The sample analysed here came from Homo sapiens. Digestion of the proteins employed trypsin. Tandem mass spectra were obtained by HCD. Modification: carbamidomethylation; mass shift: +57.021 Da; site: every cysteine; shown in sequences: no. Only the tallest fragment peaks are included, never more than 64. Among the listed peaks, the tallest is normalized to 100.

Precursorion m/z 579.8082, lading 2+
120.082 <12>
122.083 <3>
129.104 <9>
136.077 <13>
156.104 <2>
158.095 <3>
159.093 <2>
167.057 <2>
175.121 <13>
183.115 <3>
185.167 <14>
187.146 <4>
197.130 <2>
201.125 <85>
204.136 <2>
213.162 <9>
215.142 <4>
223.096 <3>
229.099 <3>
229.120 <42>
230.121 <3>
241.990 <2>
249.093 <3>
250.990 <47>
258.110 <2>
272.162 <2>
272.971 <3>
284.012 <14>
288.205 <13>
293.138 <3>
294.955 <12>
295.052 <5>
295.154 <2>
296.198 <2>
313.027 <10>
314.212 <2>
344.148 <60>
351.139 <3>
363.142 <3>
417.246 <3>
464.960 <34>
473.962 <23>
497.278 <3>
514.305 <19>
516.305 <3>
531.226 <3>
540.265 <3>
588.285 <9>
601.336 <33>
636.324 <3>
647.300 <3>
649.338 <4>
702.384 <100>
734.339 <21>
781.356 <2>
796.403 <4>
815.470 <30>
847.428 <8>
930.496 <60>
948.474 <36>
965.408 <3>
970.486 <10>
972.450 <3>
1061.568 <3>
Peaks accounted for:
158.10	y1-NH3
175.12	y1
187.15	internal IT-CO
197.13	internal IT-H2O
201.13	a2
215.14	internal IT
229.12	b2
288.21	y2
344.15	b3
417.25	y3
497.28	y4-NH3
514.31	y4
601.34	y5
702.38	y6
815.47	y7
930.50	y8
What it could be:
1) DLDITSPELR - firm
Formula: C49H83N13O19
Monoisotopic mass: 1157.5928 Da
Error: +7.8 ppm
Explained intensity: 56%
From protein: E3 ubiquitin-protein ligase TRIM21 (TRIM21, P19474)
Residues: 261-270